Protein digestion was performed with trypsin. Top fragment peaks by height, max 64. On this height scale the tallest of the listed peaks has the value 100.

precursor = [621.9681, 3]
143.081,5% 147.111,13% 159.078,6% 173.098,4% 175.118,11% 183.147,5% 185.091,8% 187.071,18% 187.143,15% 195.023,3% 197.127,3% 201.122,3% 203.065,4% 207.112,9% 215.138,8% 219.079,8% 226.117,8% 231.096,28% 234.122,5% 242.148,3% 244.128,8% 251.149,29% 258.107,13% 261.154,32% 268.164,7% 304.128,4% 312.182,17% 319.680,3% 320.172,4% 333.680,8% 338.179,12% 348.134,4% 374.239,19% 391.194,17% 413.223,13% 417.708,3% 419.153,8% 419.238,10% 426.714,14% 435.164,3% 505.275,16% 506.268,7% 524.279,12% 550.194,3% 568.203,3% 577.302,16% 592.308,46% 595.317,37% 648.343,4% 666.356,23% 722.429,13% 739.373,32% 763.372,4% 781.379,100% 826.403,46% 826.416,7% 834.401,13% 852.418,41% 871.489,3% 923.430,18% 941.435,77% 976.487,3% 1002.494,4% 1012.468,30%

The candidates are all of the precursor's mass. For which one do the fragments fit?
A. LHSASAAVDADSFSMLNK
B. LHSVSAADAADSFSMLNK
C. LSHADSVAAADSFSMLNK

LHSVSAADAADSFSMLNK, labeled B.

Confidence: 0.99
Annotated peaks: 147.111 y1, 261.154 y2, 374.239 y3, 505.275 y4, 592.308 y5, 739.373 y6, 826.416 y7, 941.435 y8, 1012.468 y9, 251.149 b2, 338.179 b3, 524.279 b5, 595.317 b6, 666.356 b7, 333.680 b7 2+, 781.379 b8, 391.194 b8 2+, 852.418 b9, 426.714 b9 2+, 244.128 y2-NH3, 923.430 y8-H2O, 320.172 b3-H2O, 419.238 b4-H2O, 506.268 b5-H2O, 577.302 b6-H2O, 648.343 b7-H2O, 763.372 b8-H2O, 834.401 b9-H2O, 417.708 b9-H2O 2+, 143.081 int(AA), 187.071 int(AD), 203.065 int(DS), 219.079 int(SM), 258.107 int(AAD)